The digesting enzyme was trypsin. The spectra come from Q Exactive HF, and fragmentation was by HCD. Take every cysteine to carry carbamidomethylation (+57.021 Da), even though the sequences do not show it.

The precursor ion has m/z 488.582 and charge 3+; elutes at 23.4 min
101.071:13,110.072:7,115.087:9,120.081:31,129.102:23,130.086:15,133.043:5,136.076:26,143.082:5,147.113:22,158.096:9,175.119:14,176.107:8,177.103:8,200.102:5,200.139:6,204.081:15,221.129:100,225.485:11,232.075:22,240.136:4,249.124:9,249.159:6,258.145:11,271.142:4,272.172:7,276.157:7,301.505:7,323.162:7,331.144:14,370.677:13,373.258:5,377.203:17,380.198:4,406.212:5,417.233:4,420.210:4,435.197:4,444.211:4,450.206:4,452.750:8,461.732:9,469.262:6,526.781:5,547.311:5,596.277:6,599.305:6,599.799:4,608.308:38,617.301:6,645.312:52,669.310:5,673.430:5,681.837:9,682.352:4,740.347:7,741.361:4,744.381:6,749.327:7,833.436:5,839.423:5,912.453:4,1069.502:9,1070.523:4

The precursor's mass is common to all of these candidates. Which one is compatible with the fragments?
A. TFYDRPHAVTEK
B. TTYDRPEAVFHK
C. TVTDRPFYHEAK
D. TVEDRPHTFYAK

Pick A, TFYDRPHAVTEK. Counting the matched b and y ions gives 9 for A, 2 for B, 2 for C and 2 for D.

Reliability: 99%
Fragment annotation: 110.072 immonium H, 120.081 immonium F, 129.102 y1-H2O, 130.086 y1-NH3, 136.076 immonium Y, 147.113 y1, 221.129 a2, 249.124 b2, 258.145 y2-H2O, 276.157 y2, 377.203 y3, 435.197 int. YDR, 450.206 b7-H2O^2+, 469.262 y8^2+, 526.781 y9^2+, 547.311 y5, 599.305 y10-H2O^2+, 599.799 y10-NH3^2+, 608.308 y10^2+, 681.837 y11^2+, 1070.523 b9-NH3